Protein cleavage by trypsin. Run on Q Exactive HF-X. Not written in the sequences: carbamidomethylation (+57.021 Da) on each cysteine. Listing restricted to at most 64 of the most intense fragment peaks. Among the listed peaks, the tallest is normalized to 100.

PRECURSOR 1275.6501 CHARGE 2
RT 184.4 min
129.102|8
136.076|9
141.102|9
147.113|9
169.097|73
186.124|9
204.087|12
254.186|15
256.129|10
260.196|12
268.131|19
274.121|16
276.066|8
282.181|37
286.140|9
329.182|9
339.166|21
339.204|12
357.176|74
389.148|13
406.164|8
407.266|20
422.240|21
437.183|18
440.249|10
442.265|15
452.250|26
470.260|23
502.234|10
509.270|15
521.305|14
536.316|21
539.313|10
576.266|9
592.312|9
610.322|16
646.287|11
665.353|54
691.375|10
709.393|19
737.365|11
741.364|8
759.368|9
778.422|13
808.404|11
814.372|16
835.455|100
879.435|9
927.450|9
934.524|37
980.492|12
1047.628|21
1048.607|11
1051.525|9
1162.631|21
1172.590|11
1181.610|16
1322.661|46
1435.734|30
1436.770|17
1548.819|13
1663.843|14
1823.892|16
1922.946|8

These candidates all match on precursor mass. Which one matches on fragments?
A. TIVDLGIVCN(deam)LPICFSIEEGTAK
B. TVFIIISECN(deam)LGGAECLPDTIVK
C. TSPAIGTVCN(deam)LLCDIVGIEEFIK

The answer is TSPAIGTVCN(deam)LLCDIVGIEEFIK, option C. Looking at matched b and y ions, we get 1 for A, 1 for B and 19 for C.

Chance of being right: 99%
Ions assigned:
  129.10 y1-H2O+
  141.10 int PA-CO
  147.11 y1+
  169.10 int PA
  256.13 int SPA
  260.20 y2+
  268.13 b3-H2O+
  274.12 int LC
  276.07 int CN(deam)
  282.18 int PAI
  286.14 b3+
  329.18 a4+
  339.17 b4-H2O+
  339.20 int PAIG
  357.18 b4+
  389.15 int CN(deam)L
  407.27 y3+
  440.25 int PAIGT
  442.27 a5+
  452.25 b5-H2O+
  470.26 b5+
  502.23 int CN(deam)LL
  509.27 b6-H2O+
  536.32 y4+
  610.32 b7-H2O+
  665.35 y5+
  709.39 b8-H2O+
  778.42 y6+
  835.46 y7+
  934.52 y8+
  1162.63 y10+
  1172.59 y21-H2O++
  1181.61 y21++
  1322.66 y11+
  1435.73 y12+
  1548.82 y13+
  1663.84 y14+
  1823.89 y15+
  1922.95 y16+